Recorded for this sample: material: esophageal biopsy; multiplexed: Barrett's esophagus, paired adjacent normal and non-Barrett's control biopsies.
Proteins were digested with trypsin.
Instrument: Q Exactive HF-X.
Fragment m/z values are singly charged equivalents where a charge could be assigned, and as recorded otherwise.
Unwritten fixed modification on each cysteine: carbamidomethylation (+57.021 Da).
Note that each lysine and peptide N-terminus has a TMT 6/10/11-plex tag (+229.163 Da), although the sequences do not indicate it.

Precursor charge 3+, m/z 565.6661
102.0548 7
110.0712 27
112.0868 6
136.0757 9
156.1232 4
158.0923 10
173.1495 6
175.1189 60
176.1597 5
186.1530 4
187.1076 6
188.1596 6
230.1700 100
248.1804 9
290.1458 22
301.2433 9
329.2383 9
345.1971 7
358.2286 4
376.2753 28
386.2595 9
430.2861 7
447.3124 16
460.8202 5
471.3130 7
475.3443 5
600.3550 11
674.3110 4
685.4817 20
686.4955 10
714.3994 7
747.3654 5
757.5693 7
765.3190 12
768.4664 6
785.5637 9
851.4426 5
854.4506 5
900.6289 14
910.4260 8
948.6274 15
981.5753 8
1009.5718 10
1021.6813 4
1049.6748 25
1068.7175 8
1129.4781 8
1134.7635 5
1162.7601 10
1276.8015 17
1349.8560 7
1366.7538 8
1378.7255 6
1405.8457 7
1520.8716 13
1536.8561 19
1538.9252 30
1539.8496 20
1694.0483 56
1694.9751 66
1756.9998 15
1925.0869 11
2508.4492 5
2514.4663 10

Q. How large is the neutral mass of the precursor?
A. Evaluating 3 × (m/z − 1.00728) gives 1693.976 Da.

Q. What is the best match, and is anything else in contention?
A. VKVYTLNEDR
Certainty: 99%

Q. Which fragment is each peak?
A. 175.1189 -> y1+, 290.1458 -> y2+, 747.3654 -> y6+, 910.4260 -> y7+, 1366.7538 -> y9+, 329.2383 -> b1+, 686.4955 -> b2+, 785.5637 -> b3+, 948.6274 -> b4+, 1049.6748 -> b5+, 1162.7601 -> b6+, 1276.8015 -> b7+, 1405.8457 -> b8+, 1520.8716 -> b9+, 158.0923 -> y1-NH3+, 301.2433 -> a1+, 757.5693 -> a3+, 1021.6813 -> a5+, 1134.7635 -> a6+, 1694.9751 -> prec+, 102.0548 -> imm. E, 112.0868 -> imm. R-NH3, 136.0757 -> imm. Y, 230.1700 -> intact tag

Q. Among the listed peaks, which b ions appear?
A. b1, b2, b3, b4, b5, b6, b7, b8 and b9.